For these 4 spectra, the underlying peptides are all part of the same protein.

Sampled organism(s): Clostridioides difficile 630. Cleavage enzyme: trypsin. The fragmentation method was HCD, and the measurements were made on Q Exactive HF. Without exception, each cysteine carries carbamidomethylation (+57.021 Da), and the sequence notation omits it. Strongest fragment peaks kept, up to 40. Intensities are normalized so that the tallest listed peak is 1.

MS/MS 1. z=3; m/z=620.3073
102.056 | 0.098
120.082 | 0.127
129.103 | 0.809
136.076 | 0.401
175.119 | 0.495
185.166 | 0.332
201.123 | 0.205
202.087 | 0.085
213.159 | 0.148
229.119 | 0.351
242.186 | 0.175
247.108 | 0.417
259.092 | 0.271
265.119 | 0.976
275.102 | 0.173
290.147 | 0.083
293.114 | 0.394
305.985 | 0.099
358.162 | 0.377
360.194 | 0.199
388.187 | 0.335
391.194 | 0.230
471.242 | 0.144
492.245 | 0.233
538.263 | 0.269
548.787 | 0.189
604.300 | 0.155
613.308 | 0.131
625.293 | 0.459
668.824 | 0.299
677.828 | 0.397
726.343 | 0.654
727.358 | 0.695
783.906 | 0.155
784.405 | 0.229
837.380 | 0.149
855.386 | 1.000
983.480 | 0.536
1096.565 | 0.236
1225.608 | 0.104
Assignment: EYIVEELKETSFTDR
Posterior probability: 99%
Annotated peaks:
102.056: a1
120.082: immonium F
136.076: immonium Y
175.119: y1
185.166: int IV-CO
201.123: int VE-CO
213.159: int IV
229.119: int VE
242.186: int LK
259.092: int EE
265.119: a2
275.102: b2-H2O
290.147: y2
293.114: b2
358.162: int VEE
388.187: b3-H2O
391.194: y3
471.242: int IVEE
492.245: y8^2
538.263: y4
548.787: y9^2
604.300: y10-H2O^2
613.308: y10^2
625.293: y5
668.824: y11-H2O^2
677.828: y11^2
726.343: y6
727.358: y12^2
783.906: y13^2
784.405: y13^2 M+1
837.380: y7-H2O
855.386: y7
983.480: y8
1096.565: y9
1225.608: y10

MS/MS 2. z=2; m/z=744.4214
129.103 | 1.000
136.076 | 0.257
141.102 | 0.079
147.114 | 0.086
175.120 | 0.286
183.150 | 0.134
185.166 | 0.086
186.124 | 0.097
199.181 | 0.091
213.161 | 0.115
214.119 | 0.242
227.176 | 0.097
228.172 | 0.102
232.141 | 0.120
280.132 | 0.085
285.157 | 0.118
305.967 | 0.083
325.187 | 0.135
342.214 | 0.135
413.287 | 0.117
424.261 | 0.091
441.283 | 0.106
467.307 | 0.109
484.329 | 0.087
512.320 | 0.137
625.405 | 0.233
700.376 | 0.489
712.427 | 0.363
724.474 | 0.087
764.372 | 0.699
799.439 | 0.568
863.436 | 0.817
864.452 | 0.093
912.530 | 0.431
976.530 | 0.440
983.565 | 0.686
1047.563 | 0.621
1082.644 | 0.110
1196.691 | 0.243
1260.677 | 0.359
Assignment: KVNVAIVGATGM[Oxidation]VGR
Posterior probability: 99%
Annotated peaks:
175.120: y1
185.166: int IV-CO
186.124: int VN-CO
213.161: int IV
214.119: int VN
228.172: b2
232.141: y2
285.157: int NVA
325.187: b3-NH3
342.214: b3
413.287: a4
424.261: b4-NH3
441.283: b4
484.329: a5
512.320: b5
625.405: b6
700.376: y8-CH4SO
712.427: precursor-CH4SO^2
724.474: b7
764.372: y8
799.439: y9-CH4SO
863.436: y9
912.530: y10-CH4SO
976.530: y10
983.565: y11-CH4SO
1047.563: y11
1260.677: y13

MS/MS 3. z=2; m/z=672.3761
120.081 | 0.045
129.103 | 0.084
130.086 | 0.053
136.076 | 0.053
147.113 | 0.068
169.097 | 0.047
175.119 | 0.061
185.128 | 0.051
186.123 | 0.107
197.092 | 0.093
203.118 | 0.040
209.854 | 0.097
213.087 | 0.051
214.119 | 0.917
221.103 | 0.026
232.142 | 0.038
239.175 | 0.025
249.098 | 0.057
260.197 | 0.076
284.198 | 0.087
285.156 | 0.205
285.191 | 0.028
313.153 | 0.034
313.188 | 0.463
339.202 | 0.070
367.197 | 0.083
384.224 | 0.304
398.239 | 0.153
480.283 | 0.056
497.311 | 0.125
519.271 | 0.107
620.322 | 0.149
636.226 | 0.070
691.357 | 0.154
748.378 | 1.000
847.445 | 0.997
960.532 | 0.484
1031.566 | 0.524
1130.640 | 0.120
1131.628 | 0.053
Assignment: VNVAIVGATGMVGR
Posterior probability: 99%
Annotated peaks:
175.119: y1
185.128: int AI
186.123: a2
197.092: b2-NH3
214.119: b2
232.142: y2
284.198: int VAI
285.156: int NVA
285.191: a3
313.188: b3
367.197: b4-NH3
384.224: b4
398.239: int NVAI
480.283: b5-NH3
497.311: b5
519.271: y5
620.322: y6
691.357: y7
748.378: y8
847.445: y9
960.532: y10
1031.566: y11
1130.640: y12

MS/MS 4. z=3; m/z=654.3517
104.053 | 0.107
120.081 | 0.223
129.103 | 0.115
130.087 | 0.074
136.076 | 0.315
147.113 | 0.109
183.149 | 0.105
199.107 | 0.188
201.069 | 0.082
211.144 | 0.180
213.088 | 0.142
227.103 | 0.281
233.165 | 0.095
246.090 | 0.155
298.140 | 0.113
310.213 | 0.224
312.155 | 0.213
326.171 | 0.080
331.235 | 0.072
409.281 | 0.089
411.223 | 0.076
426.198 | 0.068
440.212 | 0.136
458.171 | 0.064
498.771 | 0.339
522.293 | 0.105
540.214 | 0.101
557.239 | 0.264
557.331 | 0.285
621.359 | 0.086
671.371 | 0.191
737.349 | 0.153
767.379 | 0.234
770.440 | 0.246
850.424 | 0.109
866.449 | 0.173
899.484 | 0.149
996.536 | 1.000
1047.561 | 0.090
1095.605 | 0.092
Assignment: MNPDVPLVVPEVNPEAIK
Posterior probability: 99%
Annotated peaks:
104.053: immonium M
129.103: y1-H2O
130.087: y1-NH3
147.113: y1
183.149: int PL-CO
199.107: int PE-CO
211.144: int PL
213.088: int PD
227.103: int PE
246.090: b2
298.140: int PEA
310.213: int VPL
312.155: int PDV
326.171: int VPE
331.235: y3
409.281: int VPLV
411.223: int PEAI
426.198: int NPDV
440.212: int PEVN
458.171: b4
498.771: y9^2
522.293: int PDVPL
540.214: b5-NH3
557.239: b5
557.331: y5
621.359: int PDVPLV
671.371: y6
767.379: b7
770.440: y7
866.449: b8
899.484: y8
996.536: y9
1095.605: y10

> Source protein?
Aspartate-semialdehyde dehydrogenase (asd, Q17ZW9).

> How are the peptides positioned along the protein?
KVNVAIVGATGMVGR (3-17), VNVAIVGATGMVGR (4-17), EYIVEELKETSFTDR (52-66), MNPDVPLVVPEVNPEAIK (103-120).

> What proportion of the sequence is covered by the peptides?
48 of 333 residues (14%).